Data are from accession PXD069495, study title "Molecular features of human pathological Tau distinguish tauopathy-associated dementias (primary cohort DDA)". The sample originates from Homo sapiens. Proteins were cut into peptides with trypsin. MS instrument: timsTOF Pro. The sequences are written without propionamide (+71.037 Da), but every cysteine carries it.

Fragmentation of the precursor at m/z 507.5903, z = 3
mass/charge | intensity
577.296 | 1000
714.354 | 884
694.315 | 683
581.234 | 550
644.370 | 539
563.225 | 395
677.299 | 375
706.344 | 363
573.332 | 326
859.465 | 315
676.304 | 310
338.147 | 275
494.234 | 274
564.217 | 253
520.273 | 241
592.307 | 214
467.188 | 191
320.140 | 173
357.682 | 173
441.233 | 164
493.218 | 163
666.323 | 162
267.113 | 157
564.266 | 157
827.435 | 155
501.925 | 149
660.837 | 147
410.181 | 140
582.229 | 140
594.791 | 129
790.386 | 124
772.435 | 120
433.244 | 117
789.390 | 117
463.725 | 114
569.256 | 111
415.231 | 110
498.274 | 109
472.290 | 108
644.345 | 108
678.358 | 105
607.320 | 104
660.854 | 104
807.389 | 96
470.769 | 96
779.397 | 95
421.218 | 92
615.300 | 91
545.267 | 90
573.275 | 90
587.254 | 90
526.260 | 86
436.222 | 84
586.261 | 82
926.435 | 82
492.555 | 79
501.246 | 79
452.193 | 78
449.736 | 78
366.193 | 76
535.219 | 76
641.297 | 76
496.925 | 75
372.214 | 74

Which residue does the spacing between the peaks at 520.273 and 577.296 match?
The spacing comes out at 57.023. That corresponds to glycine (G), residue mass 57.021.

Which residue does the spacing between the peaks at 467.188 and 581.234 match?
They sit 114.046 apart, and that matches asparagine (N) (residue mass 114.043).

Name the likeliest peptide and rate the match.
- EAHENIIHGSGATGK, secure

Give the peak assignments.
y5 (433.244); y6 (520.273); y7 (577.296); y8 (714.354); y8^2+ (357.682); y9 (827.435); y10^2+ (470.769); y12^2+ (592.307); y13^2+ (660.837); b3 (338.147); b4 (467.188); b5 (581.234); b6 (694.315); b7 (807.389); b9^2+ (501.246); b11^2+ (573.275); y5-H2O (415.231); b3-H2O (320.140); b5-H2O (563.225); b6-H2O (676.304); b6-NH3 (677.299); b7-H2O (789.390); b7-NH3 (790.386); b8-H2O (926.435); b8-H2O^2+ (463.725); b11-H2O^2+ (564.266); a6 (666.323); internal AHEN (452.193); internal HENI (494.234)

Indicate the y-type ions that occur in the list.
y5, y6, y7, y8, y9, y10, y12 and y13.

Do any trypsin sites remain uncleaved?
There are none.

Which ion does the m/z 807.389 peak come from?
The peak at m/z 807.389 comes from b7, that is, the first 7 residues (EAHENII), charge 1+.

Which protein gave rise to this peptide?
Quinone oxidoreductase (CRYZ, Q08257), residues 310 to 324.